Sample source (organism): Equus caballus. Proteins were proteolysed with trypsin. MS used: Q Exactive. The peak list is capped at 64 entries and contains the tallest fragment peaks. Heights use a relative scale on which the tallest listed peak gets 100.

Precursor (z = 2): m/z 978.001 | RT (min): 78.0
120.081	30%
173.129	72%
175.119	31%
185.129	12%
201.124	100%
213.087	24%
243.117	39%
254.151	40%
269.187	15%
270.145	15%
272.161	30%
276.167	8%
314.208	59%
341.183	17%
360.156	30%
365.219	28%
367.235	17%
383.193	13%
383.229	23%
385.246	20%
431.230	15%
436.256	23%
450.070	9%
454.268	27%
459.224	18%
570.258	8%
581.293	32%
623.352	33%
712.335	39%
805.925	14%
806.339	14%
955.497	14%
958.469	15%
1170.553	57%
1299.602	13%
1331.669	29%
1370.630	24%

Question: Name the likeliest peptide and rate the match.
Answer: SLLASLAEPDFVMTDFAK (0.99)

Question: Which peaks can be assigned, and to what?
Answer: 120.081 [F immonium], 173.129 [a(2)], 185.129 [internal LA], 201.124 [b(2)], 213.087 [internal PD], 254.151 [internal LAS-H2O], 272.161 [internal LAS], 314.208 [b(3)], 360.156 [internal PDF], 365.219 [y(3)], 367.235 [b(4)-H2O], 385.246 [b(4)], 454.268 [b(5)-H2O], 459.224 [internal PDFV], 581.293 [y(5)], 712.335 [y(6)], 958.469 [y(8)], 1170.553 [y(10)], 1299.602 [y(11)], 1370.630 [y(12)]

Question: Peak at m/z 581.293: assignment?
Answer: The annotation at m/z 581.293 is y(5), which stands for the last 5 residues (TDFAK), charge 1+.